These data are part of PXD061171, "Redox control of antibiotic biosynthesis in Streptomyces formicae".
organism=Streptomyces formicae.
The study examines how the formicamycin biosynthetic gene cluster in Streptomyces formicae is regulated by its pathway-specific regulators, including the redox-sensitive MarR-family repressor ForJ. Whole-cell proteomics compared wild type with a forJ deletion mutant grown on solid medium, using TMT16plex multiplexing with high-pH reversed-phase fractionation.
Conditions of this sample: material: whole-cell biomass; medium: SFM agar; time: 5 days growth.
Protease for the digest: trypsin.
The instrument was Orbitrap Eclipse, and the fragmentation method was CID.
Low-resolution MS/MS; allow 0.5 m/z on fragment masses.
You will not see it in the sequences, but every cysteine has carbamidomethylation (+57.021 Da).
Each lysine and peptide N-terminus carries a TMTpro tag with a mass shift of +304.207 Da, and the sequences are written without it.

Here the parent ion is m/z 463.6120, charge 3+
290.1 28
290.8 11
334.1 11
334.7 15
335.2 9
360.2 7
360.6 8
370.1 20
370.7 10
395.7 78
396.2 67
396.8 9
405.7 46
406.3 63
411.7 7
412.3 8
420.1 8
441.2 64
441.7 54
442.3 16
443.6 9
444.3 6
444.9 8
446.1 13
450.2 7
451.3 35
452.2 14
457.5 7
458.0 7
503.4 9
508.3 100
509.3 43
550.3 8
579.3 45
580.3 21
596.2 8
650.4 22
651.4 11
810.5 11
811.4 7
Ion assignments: {"y3^2": 290.1, "y4^2": 370.1, "b4^2": 405.7, "b5^2": 441.2, "y5^2": 443.6, "y1": 451.3, "y1 M+1": 452.2, "b2": 503.4, "y2": 508.3, "y2 M+1": 509.3, "y3": 579.3, "y3 M+1": 580.3, "b3": 650.4, "b3 M+1": 651.4, "b4": 810.5, "b4 M+1": 811.4}
Call: VVFCAGK - 99%
Elemental formula: C51[13C]14H107N11[15N]4O15S; Backbone bonds with an ion: 5 of 6; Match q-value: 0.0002; Protein: Multifunctional 2-oxoglutarate metabolism enzyme (KY5_5413c, A0A291QFE9); Location: 1138-1144; Organism: Streptomyces formicae; Neutral mass: 1387.814 Da; Residues whose order the peaks leave open: V1-V2